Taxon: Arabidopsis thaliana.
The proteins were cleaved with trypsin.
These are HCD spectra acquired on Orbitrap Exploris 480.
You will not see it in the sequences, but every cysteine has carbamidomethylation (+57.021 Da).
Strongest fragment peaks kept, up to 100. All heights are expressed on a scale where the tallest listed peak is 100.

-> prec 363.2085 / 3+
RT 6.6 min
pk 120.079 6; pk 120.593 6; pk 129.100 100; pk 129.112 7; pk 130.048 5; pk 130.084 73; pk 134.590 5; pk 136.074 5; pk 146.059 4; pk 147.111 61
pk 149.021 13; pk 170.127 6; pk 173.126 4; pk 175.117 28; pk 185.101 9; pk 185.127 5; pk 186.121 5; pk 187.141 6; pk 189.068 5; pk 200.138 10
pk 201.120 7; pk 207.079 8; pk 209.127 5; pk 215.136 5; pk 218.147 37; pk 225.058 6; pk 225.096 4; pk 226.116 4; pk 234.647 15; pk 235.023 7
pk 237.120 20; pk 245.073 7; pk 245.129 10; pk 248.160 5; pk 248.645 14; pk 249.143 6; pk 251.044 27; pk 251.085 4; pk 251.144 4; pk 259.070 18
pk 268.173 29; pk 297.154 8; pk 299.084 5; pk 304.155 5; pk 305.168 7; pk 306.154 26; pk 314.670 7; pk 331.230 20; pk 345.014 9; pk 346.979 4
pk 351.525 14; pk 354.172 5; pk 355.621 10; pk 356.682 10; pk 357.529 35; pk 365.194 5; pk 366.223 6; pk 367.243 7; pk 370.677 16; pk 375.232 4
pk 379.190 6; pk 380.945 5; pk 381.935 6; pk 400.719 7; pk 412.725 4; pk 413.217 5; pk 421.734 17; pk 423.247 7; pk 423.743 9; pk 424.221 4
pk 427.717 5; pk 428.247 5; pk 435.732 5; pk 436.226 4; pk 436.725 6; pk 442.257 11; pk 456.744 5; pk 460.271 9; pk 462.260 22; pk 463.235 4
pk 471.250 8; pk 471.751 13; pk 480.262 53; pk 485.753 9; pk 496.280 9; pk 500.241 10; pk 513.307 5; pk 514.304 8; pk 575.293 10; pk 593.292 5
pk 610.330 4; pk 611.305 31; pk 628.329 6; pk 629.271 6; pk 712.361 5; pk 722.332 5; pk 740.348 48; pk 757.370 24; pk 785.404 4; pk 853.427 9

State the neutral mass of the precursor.
1086.604 Da, calculated as (m/z − 1.00728) × 3.

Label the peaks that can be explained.
y1 +K at 147.111, y2 +A at 218.147, y3 +L at 331.230, y4 +E at 460.271, y5 +D at 575.293, b4 at 513.307, b5 +D at 628.329, b5++ at 314.670, b6 +E at 757.370, b6++ at 379.190, b7++ +L at 435.732, b8++ +A at 471.250, y1-H2O at 129.100, y1-NH3 at 130.084, y2-H2O at 200.138, y2-NH3 at 201.120, y4-H2O at 442.257, b2-NH3 at 268.173, b2-NH3++ at 134.590, b3-NH3 at 367.243, b4-NH3 at 496.280, b4-NH3++ at 248.645, b5-NH3 at 611.305, b5-NH3++ at 306.154, b6-NH3 at 740.348, b6-NH3++ at 370.677, b7-NH3 at 853.427, precursor-NH3+++ at 357.529, int LA at 185.127, int ED at 245.073, int RVED at 500.241, imm R at 129.112

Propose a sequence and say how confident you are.
KRVEDELAK
Posterior probability: 0.99

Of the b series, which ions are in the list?
b4, b5, b6, b7 and b8.

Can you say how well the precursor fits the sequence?
Using the theoretical m/z of 363.2084, one obtains an error of +0.3 ppm.